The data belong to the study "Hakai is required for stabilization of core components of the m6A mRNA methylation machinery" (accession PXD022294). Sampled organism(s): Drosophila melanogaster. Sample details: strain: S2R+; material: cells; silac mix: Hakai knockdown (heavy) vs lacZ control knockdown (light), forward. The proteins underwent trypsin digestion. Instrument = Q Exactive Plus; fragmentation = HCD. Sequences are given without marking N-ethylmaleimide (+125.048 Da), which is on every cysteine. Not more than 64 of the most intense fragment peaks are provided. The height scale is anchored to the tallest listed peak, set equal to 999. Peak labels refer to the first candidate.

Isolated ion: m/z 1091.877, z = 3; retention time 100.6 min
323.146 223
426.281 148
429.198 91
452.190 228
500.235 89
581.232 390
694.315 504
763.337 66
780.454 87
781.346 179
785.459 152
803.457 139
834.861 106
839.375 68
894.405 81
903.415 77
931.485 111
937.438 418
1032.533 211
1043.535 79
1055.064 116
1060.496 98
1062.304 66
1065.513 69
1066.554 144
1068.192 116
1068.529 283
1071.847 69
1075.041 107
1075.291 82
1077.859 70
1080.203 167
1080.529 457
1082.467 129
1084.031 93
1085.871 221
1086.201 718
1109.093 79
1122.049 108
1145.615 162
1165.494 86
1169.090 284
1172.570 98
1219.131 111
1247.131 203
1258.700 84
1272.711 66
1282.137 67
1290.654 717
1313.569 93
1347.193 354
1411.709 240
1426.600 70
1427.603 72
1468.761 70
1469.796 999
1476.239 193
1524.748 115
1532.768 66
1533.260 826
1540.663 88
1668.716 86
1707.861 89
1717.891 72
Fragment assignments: {"426.281": "y4", "931.485": "y9", "1032.533": "y10 +T", "1145.615": "y11 +L", "1258.700": "y12 +L", "1469.796": "y14 +PN", "803.457": "y15^2+ +K[Label:13C(6)15N(2)]", "1055.064": "y19^2+", "1169.090": "y20^2+ +C", "1247.131": "y22^2+ +GV", "1290.654": "y23^2+ +S", "1347.193": "y24^2+ +I", "1411.709": "y25^2+ +E", "1476.239": "y26^2+ +E", "1533.260": "y27^2+ +N", "1068.192": "y28^3+ +H", "323.146": "b3 +AHN", "452.190": "b4 +E", "581.232": "b5 +E", "694.315": "b6 +I", "781.346": "b7 +S", "937.438": "b9 +GV", "1165.494": "b10 +C", "1426.600": "b12 +FN", "1540.663": "b13 +N", "1668.716": "b14 +Q", "834.861": "b14^2+", "1282.137": "y23-17^2+", "1524.748": "y27-17^2+", "763.337": "b7-18", "894.405": "b15-17^2+", "1085.871": "precursor-18^3+", "1086.201": "precursor-17^3+", "1068.529": "y28^3+ M+1", "1427.603": "b12 M+1"}
Candidate peptides:
1) AHNEEISGVCFNNQK[Label:13C(6)15N(2)]PNLLTSTSTEGTLK[Label:13C(6)15N(2)] (confidence 0.99)
Modifications: a heavy SILAC label on K15 and a heavy SILAC label on K29; Formula: C126[13C]12H221N35[15N]4O50S; Calculated mass: 3272.5954 Da; Matched intensity: 74%; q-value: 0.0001; Organism: Drosophila melanogaster; Precursor neutral mass: 3272.609 Da